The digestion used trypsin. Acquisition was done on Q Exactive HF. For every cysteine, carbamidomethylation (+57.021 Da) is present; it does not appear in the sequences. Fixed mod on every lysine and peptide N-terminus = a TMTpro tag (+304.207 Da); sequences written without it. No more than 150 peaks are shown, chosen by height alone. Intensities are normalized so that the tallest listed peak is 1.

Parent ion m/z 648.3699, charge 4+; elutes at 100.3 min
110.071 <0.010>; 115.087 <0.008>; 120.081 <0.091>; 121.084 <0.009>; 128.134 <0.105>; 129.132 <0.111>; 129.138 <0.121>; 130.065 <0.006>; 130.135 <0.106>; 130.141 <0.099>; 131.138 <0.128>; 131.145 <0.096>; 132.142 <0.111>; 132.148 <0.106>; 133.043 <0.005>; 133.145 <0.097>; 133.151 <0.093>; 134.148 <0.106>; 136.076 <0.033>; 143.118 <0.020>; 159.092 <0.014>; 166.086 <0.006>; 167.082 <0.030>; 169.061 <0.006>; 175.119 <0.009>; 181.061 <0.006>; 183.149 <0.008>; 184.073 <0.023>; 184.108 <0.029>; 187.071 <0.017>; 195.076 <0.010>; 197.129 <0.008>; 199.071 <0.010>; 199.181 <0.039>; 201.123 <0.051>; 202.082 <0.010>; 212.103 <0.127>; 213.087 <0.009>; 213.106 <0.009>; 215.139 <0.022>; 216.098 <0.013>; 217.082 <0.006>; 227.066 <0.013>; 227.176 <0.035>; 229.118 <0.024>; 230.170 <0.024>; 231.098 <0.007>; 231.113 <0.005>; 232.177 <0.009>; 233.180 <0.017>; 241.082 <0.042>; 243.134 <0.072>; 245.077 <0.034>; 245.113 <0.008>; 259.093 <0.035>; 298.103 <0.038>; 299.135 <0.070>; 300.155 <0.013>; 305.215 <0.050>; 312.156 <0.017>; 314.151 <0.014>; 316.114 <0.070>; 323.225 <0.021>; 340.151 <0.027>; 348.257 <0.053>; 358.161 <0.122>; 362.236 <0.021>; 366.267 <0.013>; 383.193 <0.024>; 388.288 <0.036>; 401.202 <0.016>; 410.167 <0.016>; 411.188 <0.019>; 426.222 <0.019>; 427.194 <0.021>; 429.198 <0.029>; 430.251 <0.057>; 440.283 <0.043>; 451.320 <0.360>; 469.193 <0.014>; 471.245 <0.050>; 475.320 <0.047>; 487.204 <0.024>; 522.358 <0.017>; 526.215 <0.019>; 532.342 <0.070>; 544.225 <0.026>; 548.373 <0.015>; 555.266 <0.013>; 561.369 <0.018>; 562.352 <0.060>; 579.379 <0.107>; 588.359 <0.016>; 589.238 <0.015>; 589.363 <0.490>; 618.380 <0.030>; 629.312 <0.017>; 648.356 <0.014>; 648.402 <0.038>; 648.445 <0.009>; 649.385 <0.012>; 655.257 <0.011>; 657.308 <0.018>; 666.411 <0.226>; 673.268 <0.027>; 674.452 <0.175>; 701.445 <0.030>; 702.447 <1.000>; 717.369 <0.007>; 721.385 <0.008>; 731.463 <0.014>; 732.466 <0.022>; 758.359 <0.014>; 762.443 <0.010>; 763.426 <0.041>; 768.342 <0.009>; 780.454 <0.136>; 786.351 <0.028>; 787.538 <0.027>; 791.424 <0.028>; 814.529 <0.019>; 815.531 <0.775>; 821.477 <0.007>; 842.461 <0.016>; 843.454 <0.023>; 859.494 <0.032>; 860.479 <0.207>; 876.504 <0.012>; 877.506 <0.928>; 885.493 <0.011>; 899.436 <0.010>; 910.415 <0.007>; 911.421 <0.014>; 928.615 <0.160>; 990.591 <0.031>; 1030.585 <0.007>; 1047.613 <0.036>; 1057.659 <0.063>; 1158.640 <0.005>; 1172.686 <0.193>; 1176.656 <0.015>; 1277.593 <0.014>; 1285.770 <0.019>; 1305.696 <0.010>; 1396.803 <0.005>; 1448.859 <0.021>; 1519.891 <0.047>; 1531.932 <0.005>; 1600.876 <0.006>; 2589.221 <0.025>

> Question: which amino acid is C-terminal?
Lysine [K].

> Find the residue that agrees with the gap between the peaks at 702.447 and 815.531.
Subtraction gives 113.084, which matches the residue mass of leucine or isoleucine (L/I) (113.084).

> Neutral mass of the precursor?
Using (m/z − 1.00728) × 4, the mass is 2589.450 Da.

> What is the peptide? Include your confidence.
GLGGILLEDIEEGLPNSQK
ID confidence: firm, 99%

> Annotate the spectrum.
451.32: y1 | 579.38: y2 | 666.41: y3 | 780.45: y4 | 877.51: y5 | 990.59: y6 | 1047.61: y7 | 1176.66: y8 | 1305.70: y9 | 362.24: b1 | 475.32: b2 | 532.34: b3 | 589.36: b4 | 702.45: b5 | 815.53: b6 | 928.62: b7 | 1057.66: b8 | 1172.69: b9 | 1285.77: b10 | 1600.88: b13 | 561.37: y2-H2O | 562.35: y2-NH3 | 648.40: y3-H2O | 762.44: y4-H2O | 763.43: y4-NH3 | 859.49: y5-H2O | 860.48: y5-NH3 | 430.25: y5-H2O²⁺ | 1030.59: y7-NH3 | 1158.64: y8-H2O | 1396.80: b11-H2O | 674.45: a5 | 787.54: a6 | 169.06: int(EG-H2O) | 184.07: int(NS-H2O) | 184.11: int(PN-CO) | 187.07: int(EG) | 199.18: int(IL-CO) | 201.12: int(DI-CO) | 202.08: int(NS) | 212.10: int(PN) | 215.14: int(LE-CO) | 216.10: int(SQ) | 217.08: int(ED-CO) | 227.07: int(ED-H2O) | 227.18: int(IL) | 229.12: int(DI) | 231.10: int(EE-CO) | 241.08: int(EE-H2O) | 243.13: int(LE) | 245.08: int(ED) | 259.09: int(EE) | 298.10: int(EEG-H2O) | 299.14: int(PNS) | 300.16: int(EGL) | 316.11: int(EEG) | 340.15: int(LED-H2O) | 358.16: int(LED) | 427.19: int(PNSQ) | 429.20: int(IEEG) | 471.25: int(LLED) | 487.20: int(EDIE) | 305.22: tag ion | 128.13: reporter ion | 129.13: reporter ion | 129.14: reporter ion | 130.14: reporter ion | 130.14: reporter ion | 131.14: reporter ion | 131.15: reporter ion | 132.14: reporter ion | 132.15: reporter ion | 133.15: reporter ion | 133.15: reporter ion | 134.15: reporter ion | 213.11: int(PN) iso1

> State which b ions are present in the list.
b1, b2, b3, b4, b5, b6, b7, b8, b9, b10 and b13.

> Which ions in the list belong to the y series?
y1, y2, y3, y4, y5, y6, y7, y8 and y9.